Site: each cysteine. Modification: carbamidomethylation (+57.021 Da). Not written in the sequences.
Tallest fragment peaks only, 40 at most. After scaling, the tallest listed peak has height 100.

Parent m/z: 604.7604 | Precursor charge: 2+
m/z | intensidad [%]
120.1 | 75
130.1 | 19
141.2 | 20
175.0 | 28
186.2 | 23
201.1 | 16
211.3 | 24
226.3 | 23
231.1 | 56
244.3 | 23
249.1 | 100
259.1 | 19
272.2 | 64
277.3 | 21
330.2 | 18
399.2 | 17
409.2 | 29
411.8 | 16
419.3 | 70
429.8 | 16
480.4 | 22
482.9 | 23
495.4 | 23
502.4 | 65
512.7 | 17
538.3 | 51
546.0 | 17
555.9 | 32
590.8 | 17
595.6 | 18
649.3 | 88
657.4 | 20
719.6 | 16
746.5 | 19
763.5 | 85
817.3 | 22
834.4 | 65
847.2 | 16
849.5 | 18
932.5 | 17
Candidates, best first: {"EFANFT[Phospho]FPR": "99%"}
Elemental formula: C54H74N13O17P
Error: -0.1 ppm
From protein: Sorting nexin-27 (SNX27, Q96L92)
Location: 210-218
Observed mass: 1207.506 Da
Residues the ladder does not order: E1-F2, A3-T6
Fragment annotation:
ion	m/z
Imm-F	120.1
y1	175.0
a2	249.1
b2-18	259.1
y2	272.2
b2	277.3
b3-18	330.2
y3	419.3
y4-98	502.4
prec-98^2+	555.9
prec-18^2+	595.6
y5-98	649.3
y6-98	763.5
y7-98	834.4
y7	932.5

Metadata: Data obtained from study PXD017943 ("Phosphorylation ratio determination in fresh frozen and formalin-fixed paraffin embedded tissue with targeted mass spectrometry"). Species sampled: Homo sapiens. Experimental condition: material: fresh frozen brain tissue; clinical group: glioblastoma multiforme. MS used: Orbitrap Fusion Lumos. Low-resolution MS/MS; allow 0.5 m/z on fragment masses.